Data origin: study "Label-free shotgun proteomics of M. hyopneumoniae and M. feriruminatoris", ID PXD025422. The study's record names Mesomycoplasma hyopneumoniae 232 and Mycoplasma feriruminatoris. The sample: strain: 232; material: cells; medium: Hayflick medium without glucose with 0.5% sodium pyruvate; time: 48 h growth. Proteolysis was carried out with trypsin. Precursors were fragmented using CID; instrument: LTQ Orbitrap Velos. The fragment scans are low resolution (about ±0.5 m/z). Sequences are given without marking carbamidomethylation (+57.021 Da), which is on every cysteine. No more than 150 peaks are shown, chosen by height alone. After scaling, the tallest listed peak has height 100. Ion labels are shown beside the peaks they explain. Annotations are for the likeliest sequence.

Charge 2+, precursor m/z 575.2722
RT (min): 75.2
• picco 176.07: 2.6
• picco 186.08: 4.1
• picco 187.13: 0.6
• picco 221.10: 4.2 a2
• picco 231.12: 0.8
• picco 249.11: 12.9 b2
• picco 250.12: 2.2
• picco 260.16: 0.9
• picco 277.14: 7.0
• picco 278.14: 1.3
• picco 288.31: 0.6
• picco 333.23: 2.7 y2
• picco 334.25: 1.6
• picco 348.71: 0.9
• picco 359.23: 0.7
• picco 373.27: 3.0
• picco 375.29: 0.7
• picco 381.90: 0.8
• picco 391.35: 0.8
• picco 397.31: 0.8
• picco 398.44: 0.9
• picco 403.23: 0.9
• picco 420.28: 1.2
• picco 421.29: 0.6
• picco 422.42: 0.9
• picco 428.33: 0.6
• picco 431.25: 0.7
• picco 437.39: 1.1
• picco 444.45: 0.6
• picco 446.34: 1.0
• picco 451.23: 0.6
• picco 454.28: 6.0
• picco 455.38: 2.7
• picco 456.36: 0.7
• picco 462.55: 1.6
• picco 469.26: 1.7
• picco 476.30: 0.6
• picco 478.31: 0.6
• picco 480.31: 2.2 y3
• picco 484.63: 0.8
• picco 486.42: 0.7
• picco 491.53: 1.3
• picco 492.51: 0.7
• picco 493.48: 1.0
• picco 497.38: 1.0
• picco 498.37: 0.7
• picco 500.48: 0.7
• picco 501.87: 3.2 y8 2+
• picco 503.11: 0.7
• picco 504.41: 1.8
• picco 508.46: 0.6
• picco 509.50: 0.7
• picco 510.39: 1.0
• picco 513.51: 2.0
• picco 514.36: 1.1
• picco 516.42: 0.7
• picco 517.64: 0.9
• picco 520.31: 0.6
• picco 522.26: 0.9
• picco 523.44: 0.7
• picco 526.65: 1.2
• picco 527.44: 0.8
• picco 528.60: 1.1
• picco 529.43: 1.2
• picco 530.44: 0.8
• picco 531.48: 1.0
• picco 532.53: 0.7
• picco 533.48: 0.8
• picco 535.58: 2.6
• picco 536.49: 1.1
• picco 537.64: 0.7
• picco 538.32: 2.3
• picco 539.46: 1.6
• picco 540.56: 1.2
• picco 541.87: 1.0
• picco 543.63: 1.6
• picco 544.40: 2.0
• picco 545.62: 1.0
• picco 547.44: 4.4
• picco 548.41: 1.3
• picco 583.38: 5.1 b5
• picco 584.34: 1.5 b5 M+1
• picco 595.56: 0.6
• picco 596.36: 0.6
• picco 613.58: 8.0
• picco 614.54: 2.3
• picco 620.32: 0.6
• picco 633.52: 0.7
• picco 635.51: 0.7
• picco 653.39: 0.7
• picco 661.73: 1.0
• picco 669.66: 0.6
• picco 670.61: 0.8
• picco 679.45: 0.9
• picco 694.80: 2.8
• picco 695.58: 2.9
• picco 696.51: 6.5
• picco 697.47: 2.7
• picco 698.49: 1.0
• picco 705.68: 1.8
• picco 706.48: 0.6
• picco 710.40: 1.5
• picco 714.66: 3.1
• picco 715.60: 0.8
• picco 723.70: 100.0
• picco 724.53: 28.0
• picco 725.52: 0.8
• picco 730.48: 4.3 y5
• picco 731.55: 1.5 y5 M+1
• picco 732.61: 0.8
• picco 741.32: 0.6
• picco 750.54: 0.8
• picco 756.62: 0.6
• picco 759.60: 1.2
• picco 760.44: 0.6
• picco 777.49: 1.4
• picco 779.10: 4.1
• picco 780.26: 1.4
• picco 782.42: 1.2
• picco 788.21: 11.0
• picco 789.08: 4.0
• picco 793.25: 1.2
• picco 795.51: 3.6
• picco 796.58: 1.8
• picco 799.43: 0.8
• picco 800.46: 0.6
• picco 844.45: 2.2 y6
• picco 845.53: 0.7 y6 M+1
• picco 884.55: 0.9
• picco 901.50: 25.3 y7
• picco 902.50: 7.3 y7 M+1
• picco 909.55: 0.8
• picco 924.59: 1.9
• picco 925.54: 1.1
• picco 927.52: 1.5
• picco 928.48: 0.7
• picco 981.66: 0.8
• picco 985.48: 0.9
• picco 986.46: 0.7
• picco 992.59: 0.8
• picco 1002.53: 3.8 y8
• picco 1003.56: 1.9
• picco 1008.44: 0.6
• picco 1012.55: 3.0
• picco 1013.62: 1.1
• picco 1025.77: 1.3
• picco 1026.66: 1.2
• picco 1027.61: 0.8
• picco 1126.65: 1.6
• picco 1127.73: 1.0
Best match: FTGNYSFWK [99%]
Formula: C57H72N12O14 | Theoretical neutral mass: 1148.5291 Da | Intensity explained: 19% | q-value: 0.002 | Protein: ABC transporter ATP binding protein (mhp171, Q601N1) | Location: 233-241 | Species: Mesomycoplasma hyopneumoniae | Measured neutral mass: 1148.530 Da | Cleavage: one end was not made by the enzyme | Order not fixed by the main ion series: W8-K9